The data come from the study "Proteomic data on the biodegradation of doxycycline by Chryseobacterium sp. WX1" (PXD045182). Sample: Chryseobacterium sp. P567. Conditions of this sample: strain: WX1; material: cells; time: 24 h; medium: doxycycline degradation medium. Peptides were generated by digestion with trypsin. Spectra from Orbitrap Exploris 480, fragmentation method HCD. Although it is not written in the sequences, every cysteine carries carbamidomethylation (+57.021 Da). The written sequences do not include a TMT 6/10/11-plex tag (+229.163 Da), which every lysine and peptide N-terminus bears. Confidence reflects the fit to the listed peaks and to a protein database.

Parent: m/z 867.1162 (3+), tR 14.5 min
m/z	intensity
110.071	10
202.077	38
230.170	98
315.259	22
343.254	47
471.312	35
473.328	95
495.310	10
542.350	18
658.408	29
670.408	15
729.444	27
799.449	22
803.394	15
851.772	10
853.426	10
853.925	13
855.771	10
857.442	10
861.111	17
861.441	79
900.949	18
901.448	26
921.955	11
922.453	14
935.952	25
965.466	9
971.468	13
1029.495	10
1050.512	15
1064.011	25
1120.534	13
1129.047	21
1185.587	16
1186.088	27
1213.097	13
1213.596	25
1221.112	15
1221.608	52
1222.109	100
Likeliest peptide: unknown